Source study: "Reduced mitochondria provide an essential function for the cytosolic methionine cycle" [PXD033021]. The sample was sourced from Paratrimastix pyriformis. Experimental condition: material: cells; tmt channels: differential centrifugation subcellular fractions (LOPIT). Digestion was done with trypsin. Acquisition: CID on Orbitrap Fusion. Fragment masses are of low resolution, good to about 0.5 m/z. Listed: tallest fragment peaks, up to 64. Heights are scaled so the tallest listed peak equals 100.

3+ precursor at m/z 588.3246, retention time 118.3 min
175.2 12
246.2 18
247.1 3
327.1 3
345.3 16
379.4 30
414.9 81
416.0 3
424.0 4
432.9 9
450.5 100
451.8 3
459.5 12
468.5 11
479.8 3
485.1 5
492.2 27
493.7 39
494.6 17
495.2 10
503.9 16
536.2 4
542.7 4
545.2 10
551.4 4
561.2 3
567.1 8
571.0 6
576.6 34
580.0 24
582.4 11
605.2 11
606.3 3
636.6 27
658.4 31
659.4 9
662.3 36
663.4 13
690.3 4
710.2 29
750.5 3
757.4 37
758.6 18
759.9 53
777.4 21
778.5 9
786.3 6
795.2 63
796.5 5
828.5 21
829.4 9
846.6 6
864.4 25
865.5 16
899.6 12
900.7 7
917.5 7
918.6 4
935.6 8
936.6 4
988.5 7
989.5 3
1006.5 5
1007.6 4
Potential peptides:
1. [TMT6plex]-LSDIVAASDGIM[Oxidation]VAR (almost certain, 99%)
Formula: C72[13C]4H132N19[15N]O25S
Theoretical neutral mass: 1761.9498 Da
Error: +1.2 ppm
Bonds covered: 12 of 14
Observed mass: 1761.952 Da
Stretches of unproven order: L1-D3
Fragment ions: y1 = 175.2 | y2 = 246.2 | y3 = 345.3 | y4 = 492.2 | y6 = 662.3 | y7 = 777.4 | y8 = 864.4 | y8²⁺ = 432.9 | y9 = 935.6 | y9²⁺ = 468.5 | y10 = 1006.5 | y10²⁺ = 503.9 | b3 = 545.2 | b4 = 658.4 | b5 = 757.4 | b6 = 828.5 | b6²⁺ = 414.9 | b7 = 899.6 | b7²⁺ = 450.5 | b8²⁺ = 493.7 | b9²⁺ = 551.4 | b10²⁺ = 580.0 | b11²⁺ = 636.6 | b12²⁺ = 710.2 | b13²⁺ = 759.9 | b14²⁺ = 795.2 | y3-H2O = 327.1 | y9-H2O = 917.5 | y10-H2O = 988.5 | b13-H2O²⁺ = 750.5 | prec-H2O³⁺ = 582.4 | b4+i = 659.4 | y6+i = 663.4 | b5+i = 758.6 | y7+i = 778.5 | b6+i = 829.4 | y8+i = 865.5 | b7+i = 900.7 | y9-H2O+i = 918.6 | y9+i = 936.6